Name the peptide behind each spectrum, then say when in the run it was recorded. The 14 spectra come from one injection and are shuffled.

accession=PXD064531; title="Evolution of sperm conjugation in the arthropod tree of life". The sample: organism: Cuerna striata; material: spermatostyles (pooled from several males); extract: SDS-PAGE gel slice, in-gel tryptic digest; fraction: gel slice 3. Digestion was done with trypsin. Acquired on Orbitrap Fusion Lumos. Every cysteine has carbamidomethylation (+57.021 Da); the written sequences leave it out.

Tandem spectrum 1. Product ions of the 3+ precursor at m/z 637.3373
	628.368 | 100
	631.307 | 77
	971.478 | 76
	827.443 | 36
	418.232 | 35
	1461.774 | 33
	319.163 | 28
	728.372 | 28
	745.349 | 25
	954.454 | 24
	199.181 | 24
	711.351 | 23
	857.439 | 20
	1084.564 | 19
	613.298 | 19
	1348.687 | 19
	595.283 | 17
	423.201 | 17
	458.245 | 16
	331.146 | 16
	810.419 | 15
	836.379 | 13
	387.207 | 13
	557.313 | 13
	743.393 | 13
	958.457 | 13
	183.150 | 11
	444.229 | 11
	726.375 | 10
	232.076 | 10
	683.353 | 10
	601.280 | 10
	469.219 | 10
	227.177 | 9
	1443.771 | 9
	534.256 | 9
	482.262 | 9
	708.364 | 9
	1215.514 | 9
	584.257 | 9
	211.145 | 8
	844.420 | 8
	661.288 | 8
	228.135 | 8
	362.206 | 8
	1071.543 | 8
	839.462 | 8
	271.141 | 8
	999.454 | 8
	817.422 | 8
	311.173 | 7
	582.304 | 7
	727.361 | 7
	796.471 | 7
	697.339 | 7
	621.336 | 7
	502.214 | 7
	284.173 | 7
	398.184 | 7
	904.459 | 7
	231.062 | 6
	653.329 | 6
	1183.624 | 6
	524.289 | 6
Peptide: EAGVQQILLNVNPGDTNK, 0.99
Fragment assignments: internal AGV = 228.135, internal VNP = 311.173, y3 = 362.206, y5 = 534.256, b6-H2O = 595.283, b6 = 613.298, y6 = 631.307, b7-H2O = 708.364, b7 = 726.375, y7 = 745.349, b8 = 839.462, y8 = 844.420, y9 = 958.457, y10 = 1071.543
tR = 83.3 min

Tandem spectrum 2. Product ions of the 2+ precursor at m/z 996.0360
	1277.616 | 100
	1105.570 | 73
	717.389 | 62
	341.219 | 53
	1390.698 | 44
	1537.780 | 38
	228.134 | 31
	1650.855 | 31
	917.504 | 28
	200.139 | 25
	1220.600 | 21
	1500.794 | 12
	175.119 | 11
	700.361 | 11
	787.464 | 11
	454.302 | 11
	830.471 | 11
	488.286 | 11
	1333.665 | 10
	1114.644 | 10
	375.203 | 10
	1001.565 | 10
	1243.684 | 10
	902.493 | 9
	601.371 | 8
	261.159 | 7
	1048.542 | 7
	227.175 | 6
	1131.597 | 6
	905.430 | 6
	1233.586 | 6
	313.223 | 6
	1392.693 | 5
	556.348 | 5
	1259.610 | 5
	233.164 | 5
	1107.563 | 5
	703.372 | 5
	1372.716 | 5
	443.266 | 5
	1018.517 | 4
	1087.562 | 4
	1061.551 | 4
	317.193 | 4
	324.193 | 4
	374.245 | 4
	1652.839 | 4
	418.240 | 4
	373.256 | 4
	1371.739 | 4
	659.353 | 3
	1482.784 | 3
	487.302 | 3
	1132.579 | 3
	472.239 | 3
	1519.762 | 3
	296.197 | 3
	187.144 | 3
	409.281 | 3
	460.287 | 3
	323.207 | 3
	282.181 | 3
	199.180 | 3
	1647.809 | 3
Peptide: NLILFLGDGMSIPTTTAAR, 0.99
Fragment assignments: y1 = 175.119, internal LI-CO = 199.180, a2 = 200.139, internal LI = 227.175, b2 = 228.134, internal LF-CO = 233.164, internal LF = 261.159, a3 = 313.223, y3 = 317.193, b3-H2O = 323.207, b3-NH3 = 324.193, b3 = 341.219, internal ILF = 374.245, y4 = 418.240, b4 = 454.302, internal PTTTA = 472.239, b5 = 601.371, y7-NH3 = 700.361, y7 = 717.389, y8 = 830.471, y9 = 917.504, y10 = 1048.542, y11-H2O = 1087.562, y11 = 1105.570, y12 = 1220.600, y13-H2O = 1259.610, y13 = 1277.616, b13 = 1371.739, y14 = 1390.698, y15-H2O = 1519.762, y15 = 1537.780, y16 = 1650.855
Probably co-isolated: TIMSNLSDLLSDTDVNVR/2 at m/z 997.00, with y4 = 487.302, y6 = 703.372, y8 = 905.430, y9 = 1018.517, y10 = 1131.597, y12 = 1333.665, y15 = 1647.809
tR = 110.0 min

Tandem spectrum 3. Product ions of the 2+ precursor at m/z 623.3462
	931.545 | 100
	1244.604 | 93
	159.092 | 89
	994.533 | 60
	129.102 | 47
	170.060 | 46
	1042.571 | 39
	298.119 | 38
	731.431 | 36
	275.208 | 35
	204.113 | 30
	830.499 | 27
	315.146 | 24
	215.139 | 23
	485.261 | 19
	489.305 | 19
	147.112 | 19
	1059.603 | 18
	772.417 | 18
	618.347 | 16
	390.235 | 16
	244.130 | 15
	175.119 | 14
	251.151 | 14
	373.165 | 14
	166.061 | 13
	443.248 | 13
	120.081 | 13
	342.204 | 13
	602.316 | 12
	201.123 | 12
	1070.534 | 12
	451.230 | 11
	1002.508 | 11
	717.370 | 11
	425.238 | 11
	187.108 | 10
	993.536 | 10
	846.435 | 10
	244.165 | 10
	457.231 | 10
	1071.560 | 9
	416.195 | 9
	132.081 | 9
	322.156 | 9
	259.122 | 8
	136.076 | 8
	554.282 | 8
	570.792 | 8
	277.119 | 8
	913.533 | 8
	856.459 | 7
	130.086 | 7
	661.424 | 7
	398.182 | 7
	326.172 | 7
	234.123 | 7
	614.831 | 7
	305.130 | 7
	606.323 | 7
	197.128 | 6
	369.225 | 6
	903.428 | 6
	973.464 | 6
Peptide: WQTVLEVDKK, 0.99
Fragment assignments: y1-H2O = 129.102, y1-NH3 = 130.086, y1 = 147.112, imm W = 159.092, internal TV = 201.123, internal DK = 244.130, y2 = 275.208, b2-NH3 = 298.119, b2 = 315.146, internal VLE = 342.204, y3 = 390.235, b3-H2O = 398.182, b3 = 416.195, internal TVLE = 443.248, internal LEVD = 457.231, y4 = 489.305, prec-NH3++ = 614.831, y5 = 618.347, y6 = 731.431, y7 = 830.499, b7 = 856.459, y8-H2O = 913.533, y8 = 931.545, y9-NH3 = 1042.571, y9 = 1059.603
tR = 55.6 min

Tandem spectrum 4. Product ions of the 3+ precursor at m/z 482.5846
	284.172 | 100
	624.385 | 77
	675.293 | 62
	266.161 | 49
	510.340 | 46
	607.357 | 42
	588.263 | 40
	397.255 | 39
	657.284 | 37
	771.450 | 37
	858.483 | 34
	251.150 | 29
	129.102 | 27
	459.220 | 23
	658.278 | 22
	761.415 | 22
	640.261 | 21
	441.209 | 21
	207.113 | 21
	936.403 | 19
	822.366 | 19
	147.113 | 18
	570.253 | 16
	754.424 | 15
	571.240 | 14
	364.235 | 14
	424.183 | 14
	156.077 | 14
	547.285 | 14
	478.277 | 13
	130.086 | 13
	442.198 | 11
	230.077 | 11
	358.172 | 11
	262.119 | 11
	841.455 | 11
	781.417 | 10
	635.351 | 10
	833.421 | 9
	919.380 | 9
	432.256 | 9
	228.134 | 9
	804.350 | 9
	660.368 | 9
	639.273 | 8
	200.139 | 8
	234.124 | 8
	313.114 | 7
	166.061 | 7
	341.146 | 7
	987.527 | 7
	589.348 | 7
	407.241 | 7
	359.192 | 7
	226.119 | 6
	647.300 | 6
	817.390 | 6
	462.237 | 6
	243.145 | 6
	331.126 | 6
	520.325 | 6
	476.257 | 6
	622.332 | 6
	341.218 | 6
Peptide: KNDTESFNLIHK, 0.99
Fragment assignments: y1-H2O = 129.102, y1-NH3 = 130.086, y1 = 147.113, internal NL-CO = 200.139, b2-NH3 = 226.119, internal NL = 228.134, internal ND = 230.077, internal FN-CO = 234.124, b2 = 243.145, internal IH = 251.150, internal FN = 262.119, y2-H2O = 266.161, y2 = 284.172, internal NDT-H2O = 313.114, internal NDT = 331.126, b3-NH3 = 341.146, internal NLI = 341.218, b3 = 358.172, internal LIH = 364.235, y3 = 397.255, b4-H2O = 441.209, b4-NH3 = 442.198, b4 = 459.220, internal SFNL = 462.237, internal NLIH = 478.277, y4 = 510.340, b5-H2O = 570.253, b5-NH3 = 571.240, b5 = 588.263, y5-NH3 = 607.357, y5 = 624.385, a6 = 647.300, b6-H2O = 657.284, b6 = 675.293, y6-NH3 = 754.424, y6 = 771.450, b7-H2O = 804.350, b7 = 822.366, y7-NH3 = 841.455, y7 = 858.483, b8-NH3 = 919.380, b8 = 936.403, y8 = 987.527
tR = 45.6 min

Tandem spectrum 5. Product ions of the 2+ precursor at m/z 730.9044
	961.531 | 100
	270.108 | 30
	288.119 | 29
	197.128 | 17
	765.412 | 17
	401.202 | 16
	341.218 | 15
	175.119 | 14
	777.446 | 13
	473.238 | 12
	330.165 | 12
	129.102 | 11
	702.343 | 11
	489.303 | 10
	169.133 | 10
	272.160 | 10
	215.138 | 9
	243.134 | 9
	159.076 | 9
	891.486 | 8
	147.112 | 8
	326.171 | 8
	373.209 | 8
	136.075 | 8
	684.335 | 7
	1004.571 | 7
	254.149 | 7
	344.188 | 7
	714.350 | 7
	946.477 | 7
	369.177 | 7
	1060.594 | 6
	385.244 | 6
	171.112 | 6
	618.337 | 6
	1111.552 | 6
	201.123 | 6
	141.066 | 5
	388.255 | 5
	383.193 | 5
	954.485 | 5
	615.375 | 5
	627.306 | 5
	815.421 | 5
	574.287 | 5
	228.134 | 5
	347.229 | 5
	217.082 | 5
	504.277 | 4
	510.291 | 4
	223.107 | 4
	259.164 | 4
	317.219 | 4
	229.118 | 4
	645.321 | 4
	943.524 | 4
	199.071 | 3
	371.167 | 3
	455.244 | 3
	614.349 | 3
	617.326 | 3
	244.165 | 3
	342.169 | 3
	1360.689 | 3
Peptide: ASELVPVFETAGIK, 0.99
Fragment assignments: y1-H2O = 129.102, b2-H2O = 141.066, y1 = 147.112, b2 = 159.076, internal VP-CO = 169.133, internal GI = 171.112, internal VP = 197.128, internal SE-H2O = 199.071, internal SE = 217.082, internal EL = 243.134, b3-H2O = 270.108, b3 = 288.119, y3 = 317.219, internal SEL = 330.165, a4 = 373.209, b4-H2O = 383.193, y4 = 388.255, b4 = 401.202, internal PVFE = 473.238, y5 = 489.303, internal PVFET = 574.287, y6 = 618.337, internal PVFETA = 645.321, y7 = 765.412, y9-H2O = 943.524, b9-H2O = 954.485, y9 = 961.531, y10 = 1060.594
Probably co-isolated: LTEIINPGIYSLK/2 at m/z 730.92, with b2 = 215.138, y3 = 347.229, y4 = 510.291, y7 = 777.446, y9 = 1004.571
tR = 87.3 min

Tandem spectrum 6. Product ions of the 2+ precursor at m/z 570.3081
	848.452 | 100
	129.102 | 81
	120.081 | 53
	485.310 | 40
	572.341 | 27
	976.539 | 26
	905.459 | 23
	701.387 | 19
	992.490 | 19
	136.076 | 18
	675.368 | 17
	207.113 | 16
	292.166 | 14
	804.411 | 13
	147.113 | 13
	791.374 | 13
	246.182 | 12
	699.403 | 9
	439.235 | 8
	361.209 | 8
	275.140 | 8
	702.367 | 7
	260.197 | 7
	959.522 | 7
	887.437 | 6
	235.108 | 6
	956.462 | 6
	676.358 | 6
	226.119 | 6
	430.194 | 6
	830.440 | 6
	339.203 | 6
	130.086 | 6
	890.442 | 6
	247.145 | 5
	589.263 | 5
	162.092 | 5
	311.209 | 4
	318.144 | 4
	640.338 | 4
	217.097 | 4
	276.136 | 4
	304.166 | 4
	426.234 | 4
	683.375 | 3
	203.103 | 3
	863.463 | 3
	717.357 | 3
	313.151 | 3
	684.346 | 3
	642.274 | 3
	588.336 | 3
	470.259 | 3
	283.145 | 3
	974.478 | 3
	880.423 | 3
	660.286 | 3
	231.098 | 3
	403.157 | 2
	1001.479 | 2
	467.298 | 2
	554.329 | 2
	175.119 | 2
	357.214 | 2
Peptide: YKFESPGALK, 0.99
Fragment assignments: imm F = 120.081, y1-H2O = 129.102, y1-NH3 = 130.086, imm Y = 136.076, y1 = 147.113, internal PGA = 226.119, y2 = 260.197, b2-NH3 = 275.140, b2 = 292.166, internal SPGA = 313.151, internal PGAL = 339.203, b3 = 439.235, y5 = 485.310, y6-H2O = 554.329, y6 = 572.341, y7-H2O = 683.375, y7 = 701.387, b7-H2O = 791.374, y8-H2O = 830.440, y8 = 848.452, b8 = 880.423, y9-NH3 = 959.522, y9 = 976.539
Probably co-isolated: FSTESNIDVK/2 at m/z 570.28, with b2 = 235.108, y2 = 246.182, y3 = 361.209, y5 = 588.336, y6 = 675.368, y7 = 804.411, y8 = 905.459, y9 = 992.490
tR = 49.8 min

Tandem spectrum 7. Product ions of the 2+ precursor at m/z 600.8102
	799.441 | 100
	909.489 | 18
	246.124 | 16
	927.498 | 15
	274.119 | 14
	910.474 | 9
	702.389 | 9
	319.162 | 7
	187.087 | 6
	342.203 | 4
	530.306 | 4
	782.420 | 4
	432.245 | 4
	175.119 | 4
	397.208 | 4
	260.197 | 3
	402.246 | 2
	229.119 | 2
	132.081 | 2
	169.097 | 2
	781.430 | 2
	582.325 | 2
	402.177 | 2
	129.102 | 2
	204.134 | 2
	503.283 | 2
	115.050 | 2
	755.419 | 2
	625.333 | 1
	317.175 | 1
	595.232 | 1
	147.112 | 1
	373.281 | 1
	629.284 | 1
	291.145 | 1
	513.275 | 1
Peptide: SWQPTAQNIR, 0.99
Fragment assignments: y1 = 175.119, a2 = 246.124, b2 = 274.119, b3 = 402.177, y3 = 402.246, y4-NH3 = 513.275, y4 = 530.306, internal PTAQNI = 625.333, y6 = 702.389, y7-H2O = 781.430, y7-NH3 = 782.420, y7 = 799.441, y8-H2O = 909.489, y8-NH3 = 910.474, y8 = 927.498
tR = 52.6 min

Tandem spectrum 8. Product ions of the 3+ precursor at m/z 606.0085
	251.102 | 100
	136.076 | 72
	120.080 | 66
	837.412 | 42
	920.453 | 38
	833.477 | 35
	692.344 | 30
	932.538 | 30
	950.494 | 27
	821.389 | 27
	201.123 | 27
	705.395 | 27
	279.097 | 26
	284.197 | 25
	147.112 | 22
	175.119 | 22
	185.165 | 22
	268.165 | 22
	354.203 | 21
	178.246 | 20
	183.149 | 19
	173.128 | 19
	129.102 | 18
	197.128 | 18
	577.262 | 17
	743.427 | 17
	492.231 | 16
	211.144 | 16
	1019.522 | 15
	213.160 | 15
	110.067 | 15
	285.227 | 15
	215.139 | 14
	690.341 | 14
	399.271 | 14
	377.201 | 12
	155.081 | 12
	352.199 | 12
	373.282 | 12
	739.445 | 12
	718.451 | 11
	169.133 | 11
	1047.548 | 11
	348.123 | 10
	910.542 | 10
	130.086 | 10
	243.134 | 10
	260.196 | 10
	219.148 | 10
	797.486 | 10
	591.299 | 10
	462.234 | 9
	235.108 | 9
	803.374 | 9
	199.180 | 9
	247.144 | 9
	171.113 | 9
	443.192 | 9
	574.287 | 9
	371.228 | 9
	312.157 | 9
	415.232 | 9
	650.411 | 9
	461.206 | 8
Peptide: IVAVPGIFVVETVDTEK, 0.99
Fragment assignments: imm F = 120.080, y1-H2O = 129.102, y1-NH3 = 130.086, y1 = 147.112, a2 = 185.165, b2 = 213.160, internal AVP = 268.165, b3 = 284.197, y3 = 377.201, internal PGIF = 415.232, y4 = 492.231, y5 = 591.299, b7 = 650.411, y6 = 692.344, b8 = 797.486, y7-H2O = 803.374, y7 = 821.389, y8 = 920.453, y9 = 1019.522
tR = 103.5 min

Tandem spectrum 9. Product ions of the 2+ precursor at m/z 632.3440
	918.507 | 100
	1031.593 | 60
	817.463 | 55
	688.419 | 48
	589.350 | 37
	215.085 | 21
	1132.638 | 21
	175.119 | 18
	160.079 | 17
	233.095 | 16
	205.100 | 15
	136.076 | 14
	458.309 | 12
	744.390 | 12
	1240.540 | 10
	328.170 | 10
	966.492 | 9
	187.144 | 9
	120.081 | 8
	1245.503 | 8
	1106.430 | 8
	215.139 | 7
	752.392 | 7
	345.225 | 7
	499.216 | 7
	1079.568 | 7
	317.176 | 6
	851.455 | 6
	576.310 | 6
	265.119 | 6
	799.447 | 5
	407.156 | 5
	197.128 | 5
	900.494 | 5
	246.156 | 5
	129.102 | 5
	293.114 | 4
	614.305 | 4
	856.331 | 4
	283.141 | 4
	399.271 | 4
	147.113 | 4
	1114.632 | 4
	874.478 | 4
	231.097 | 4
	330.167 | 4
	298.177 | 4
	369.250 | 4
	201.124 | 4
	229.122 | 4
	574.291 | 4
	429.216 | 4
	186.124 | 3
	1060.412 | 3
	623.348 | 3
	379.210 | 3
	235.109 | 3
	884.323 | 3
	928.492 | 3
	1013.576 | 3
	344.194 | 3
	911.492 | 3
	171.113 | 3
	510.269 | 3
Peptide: MTLTEVMIVAR, 0.99
Fragment assignments: internal VA = 171.113, y1 = 175.119, internal TL-CO = 187.144, internal TL-H2O = 197.128, a2 = 205.100, b2-H2O = 215.085, internal TL = 215.139, internal TE = 231.097, b2 = 233.095, y2 = 246.156, b3-H2O = 328.170, internal TEV = 330.167, y3 = 345.225, b4-H2O = 429.216, y4 = 458.309, y5 = 589.350, y6 = 688.419, y7-H2O = 799.447, y7 = 817.463, y8-H2O = 900.494, y8 = 918.507, y9-H2O = 1013.576, y9 = 1031.593, y10-H2O = 1114.632, y10 = 1132.638
tR = 88.2 min

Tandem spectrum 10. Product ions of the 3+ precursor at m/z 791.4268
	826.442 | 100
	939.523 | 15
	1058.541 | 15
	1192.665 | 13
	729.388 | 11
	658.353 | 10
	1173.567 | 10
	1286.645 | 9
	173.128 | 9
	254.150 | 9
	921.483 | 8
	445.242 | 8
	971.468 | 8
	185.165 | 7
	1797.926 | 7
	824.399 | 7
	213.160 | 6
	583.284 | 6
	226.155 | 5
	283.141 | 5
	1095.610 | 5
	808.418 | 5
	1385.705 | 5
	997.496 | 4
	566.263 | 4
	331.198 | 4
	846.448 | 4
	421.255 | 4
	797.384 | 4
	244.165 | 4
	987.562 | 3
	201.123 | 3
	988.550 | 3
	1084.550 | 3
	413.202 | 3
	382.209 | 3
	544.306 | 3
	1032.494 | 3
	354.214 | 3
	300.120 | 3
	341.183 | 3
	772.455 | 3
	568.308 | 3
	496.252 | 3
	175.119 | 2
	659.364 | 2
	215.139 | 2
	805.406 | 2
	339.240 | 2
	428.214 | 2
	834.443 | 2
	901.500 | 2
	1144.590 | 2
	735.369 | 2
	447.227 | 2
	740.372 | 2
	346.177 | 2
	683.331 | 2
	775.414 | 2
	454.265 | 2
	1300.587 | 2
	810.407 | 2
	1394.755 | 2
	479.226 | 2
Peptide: VLYSLTLESSSPGVIPANVNSPK, 0.99
Fragment assignments: internal SL-CO = 173.128, a2 = 185.165, internal SL = 201.123, b2 = 213.160, internal LT = 215.139, y2-H2O = 226.155, y2 = 244.165, internal PGV = 254.150, internal PAN = 283.141, y3 = 331.198, internal SPGV = 341.183, internal PANV = 382.209, y4-NH3 = 428.214, y4 = 445.242, internal PANVN = 496.252, y5 = 544.306, internal PANVNS = 583.284, y6 = 658.353, y7 = 729.388, b7-H2O = 772.455, y8 = 826.442, b8-H2O = 901.500, y9 = 939.523, y11 = 1095.610, y12 = 1192.665
tR = 90.3 min

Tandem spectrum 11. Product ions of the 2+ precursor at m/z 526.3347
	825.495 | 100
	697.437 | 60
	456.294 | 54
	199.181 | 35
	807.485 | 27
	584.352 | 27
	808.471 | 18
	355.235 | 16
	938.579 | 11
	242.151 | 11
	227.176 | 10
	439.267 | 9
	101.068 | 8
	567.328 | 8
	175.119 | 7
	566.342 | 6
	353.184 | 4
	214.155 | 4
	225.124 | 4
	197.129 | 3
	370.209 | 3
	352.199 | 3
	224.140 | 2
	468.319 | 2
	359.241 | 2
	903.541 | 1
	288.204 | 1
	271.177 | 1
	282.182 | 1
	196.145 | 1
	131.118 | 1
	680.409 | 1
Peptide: IIQLQPALR, 0.99
Fragment assignments: y1 = 175.119, a2 = 199.181, internal IQ-CO = 214.155, b2 = 227.176, internal IQ = 242.151, y2-NH3 = 271.177, internal PAL = 282.182, y2 = 288.204, b3 = 355.235, y3 = 359.241, internal QLQ = 370.209, y4-NH3 = 439.267, y4 = 456.294, b4 = 468.319, y5-NH3 = 567.328, y5 = 584.352, y6-NH3 = 680.409, y6 = 697.437, y7-NH3 = 808.471, y7 = 825.495, y8 = 938.579
tR = 67.3 min

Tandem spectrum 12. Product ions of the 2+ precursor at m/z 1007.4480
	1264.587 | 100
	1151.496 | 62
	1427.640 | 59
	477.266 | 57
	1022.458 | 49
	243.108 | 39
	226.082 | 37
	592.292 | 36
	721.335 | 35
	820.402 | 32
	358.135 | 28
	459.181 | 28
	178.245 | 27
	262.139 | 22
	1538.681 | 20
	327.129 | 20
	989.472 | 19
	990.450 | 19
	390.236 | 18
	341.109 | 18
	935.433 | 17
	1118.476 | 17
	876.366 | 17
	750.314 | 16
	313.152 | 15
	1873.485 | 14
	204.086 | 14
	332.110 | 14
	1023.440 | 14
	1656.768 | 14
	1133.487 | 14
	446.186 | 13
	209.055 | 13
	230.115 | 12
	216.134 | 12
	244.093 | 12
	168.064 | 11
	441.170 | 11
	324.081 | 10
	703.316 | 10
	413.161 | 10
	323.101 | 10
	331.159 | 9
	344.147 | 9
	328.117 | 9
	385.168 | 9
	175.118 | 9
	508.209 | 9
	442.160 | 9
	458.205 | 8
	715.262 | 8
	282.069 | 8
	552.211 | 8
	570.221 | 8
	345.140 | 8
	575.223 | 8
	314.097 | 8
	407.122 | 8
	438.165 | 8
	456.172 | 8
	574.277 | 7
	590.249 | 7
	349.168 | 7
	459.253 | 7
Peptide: NQDTQYLESDVEDSKDK, 0.99
Fragment assignments: internal SK = 216.134, b2-NH3 = 226.082, internal TQ = 230.115, b2 = 243.108, internal QD = 244.093, y2 = 262.139, internal DSK-H2O = 313.152, internal ESD-H2O = 314.097, internal QDT-H2O = 327.129, internal DSK = 331.159, internal ESD = 332.110, b3-NH3 = 341.109, internal DVE = 344.147, internal QDT = 345.140, b3 = 358.135, y3 = 390.236, b4-H2O = 441.170, b4-NH3 = 442.160, internal DSKD = 446.186, b4 = 459.181, y4-H2O = 459.253, y4 = 477.266, b5-NH3 = 570.221, y5-H2O = 574.277, y5 = 592.292, y6-H2O = 703.316, y6 = 721.335, b6 = 750.314, y7 = 820.402, y8 = 935.433, y9 = 1022.458, y10-H2O = 1133.487, y10 = 1151.496, y11 = 1264.587, y12 = 1427.640, y13-NH3 = 1538.681, y14 = 1656.768
tR = 52.4 min

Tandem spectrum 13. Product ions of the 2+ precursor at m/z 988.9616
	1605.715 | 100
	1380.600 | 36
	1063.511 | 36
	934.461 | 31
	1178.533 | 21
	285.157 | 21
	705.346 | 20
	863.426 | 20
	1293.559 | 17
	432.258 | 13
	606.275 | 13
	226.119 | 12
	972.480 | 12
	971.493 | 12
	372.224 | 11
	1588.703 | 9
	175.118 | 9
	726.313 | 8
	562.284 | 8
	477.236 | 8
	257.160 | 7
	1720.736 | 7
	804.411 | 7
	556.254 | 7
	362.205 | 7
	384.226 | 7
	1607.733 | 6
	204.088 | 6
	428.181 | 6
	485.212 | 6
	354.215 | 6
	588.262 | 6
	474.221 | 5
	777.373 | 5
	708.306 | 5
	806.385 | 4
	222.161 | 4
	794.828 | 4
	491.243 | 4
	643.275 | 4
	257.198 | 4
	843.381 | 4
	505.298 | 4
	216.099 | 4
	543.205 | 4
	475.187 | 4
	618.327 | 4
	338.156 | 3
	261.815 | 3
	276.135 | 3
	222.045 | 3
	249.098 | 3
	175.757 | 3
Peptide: KKDPQSDDEAGTSGEASVR, 0.99
Fragment assignments: y1 = 175.118, internal QS = 216.099, internal PQ = 226.119, y2-NH3 = 257.160, b2 = 257.198, b3-H2O = 354.215, b3 = 372.224, internal DPQS = 428.181, y4 = 432.258, internal PQSDD = 543.205, y6 = 618.327, y7 = 705.346, y16-NH3++ = 794.828, y8 = 806.385, b17-H2O++ = 843.381, y9 = 863.426, y10 = 934.461, y11 = 1063.511, y12 = 1178.533, y13 = 1293.559, y14 = 1380.600, y16-NH3 = 1588.703, y16 = 1605.715, y17 = 1720.736
tR = 25.5 min

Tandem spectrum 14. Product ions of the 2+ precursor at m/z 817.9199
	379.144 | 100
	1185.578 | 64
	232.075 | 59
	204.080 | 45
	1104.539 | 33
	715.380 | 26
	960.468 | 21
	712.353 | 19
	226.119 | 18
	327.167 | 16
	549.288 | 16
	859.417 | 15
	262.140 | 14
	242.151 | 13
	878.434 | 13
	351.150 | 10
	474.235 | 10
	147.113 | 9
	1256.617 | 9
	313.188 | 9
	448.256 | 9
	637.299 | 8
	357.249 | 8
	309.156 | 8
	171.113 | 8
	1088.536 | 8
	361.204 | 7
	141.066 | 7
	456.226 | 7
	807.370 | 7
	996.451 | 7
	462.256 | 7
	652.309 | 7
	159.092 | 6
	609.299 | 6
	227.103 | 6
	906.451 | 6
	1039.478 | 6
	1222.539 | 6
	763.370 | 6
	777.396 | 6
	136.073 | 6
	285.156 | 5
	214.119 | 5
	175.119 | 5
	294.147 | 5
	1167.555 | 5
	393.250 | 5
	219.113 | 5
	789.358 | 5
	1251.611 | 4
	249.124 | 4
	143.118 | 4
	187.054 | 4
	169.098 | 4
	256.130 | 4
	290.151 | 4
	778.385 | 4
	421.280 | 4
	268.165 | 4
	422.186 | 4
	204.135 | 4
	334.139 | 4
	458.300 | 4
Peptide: AVAAAFPEYPCTPIK, 0.99
Fragment assignments: a2 = 143.118, y1 = 147.113, b2 = 171.113, b3 = 242.151, b4 = 313.188, y3 = 357.249, y4 = 458.300, y6 = 715.380, y7 = 878.434, y9 = 1104.539, y10 = 1251.611
tR = 77.8 min